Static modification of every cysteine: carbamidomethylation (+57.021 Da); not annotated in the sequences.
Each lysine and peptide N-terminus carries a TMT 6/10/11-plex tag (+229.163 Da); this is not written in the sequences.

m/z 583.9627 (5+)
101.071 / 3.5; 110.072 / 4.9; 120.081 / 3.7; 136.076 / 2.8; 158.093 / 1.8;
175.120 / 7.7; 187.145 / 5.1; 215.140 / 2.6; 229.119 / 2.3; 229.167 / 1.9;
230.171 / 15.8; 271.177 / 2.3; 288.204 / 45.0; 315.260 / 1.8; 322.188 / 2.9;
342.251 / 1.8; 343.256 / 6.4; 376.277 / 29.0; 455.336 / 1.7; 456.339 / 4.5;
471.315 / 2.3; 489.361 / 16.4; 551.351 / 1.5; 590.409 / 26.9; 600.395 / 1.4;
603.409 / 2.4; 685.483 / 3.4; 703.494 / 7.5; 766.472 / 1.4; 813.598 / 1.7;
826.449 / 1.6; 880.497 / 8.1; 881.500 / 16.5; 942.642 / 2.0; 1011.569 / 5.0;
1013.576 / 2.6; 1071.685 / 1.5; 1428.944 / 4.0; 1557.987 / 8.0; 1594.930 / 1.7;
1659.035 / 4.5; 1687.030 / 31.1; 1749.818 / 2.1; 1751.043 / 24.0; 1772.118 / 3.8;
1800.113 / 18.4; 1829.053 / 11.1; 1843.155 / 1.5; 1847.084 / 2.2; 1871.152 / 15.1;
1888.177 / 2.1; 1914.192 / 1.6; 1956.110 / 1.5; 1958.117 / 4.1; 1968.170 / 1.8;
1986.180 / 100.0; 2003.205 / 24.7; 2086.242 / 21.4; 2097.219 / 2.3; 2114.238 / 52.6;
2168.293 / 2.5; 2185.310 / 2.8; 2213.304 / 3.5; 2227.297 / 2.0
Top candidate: LLKEEKEELADQVLTLK
Assignment confidence: almost certain, 99%
PTMs: only the fixed ones
Chemical formula: C121[13C]16H235N25[15N]4O38
Calculated mass: 2914.7766 Da
Precursor mass error: +0.2 ppm
Explained intensity: 67%
Bonds covered: 16 of 16
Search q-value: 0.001
Protein: E3 ubiquitin-protein ligase BRE1A (RNF20, Q5VTR2)
Location: 776-792
Measured neutral mass: 2914.777 Da
Assigned peaks: y1 = 376.28, y2 = 489.36, y3 = 590.41, y4 = 703.49, b1 = 343.26, b2 = 456.34, b3 = 813.60, b4 = 942.64, b5 = 1071.69, b6 = 1428.94, b7 = 1557.99, b8 = 1687.03, b9 = 1800.11, b10 = 1871.15, b11 = 1986.18, b12 = 2114.24, b13 = 2213.30, y4-H2O = 685.48, b11-H2O = 1968.17, b12-NH3 = 2097.22, a1 = 315.26, a8 = 1659.04, a9 = 1772.12, a10 = 1843.16, a12 = 2086.24, a13 = 2185.31, internal LT-CO = 187.15, internal LT = 215.14, internal LKE = 600.40, imm Q = 101.07, tag ion = 230.17

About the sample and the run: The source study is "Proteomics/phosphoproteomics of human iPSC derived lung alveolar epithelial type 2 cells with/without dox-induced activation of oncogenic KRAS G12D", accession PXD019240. Species: Homo sapiens. Experimental condition: strain: iPSC line with NKX2-1 GFP and SFTPC tdTomato reporters; material: iPSC-derived alveolar epithelial type 2 cells; genotype: doxycycline-inducible KRAS G12D in AAVS1; extract: whole proteome; tmt mix: doxycycline vs vehicle. Digest: trypsin. The mass spectrometer used for acquisition was Q Exactive HF-X. Processing: isotope clusters collapsed and converted to charge 1; other peaks left as measured.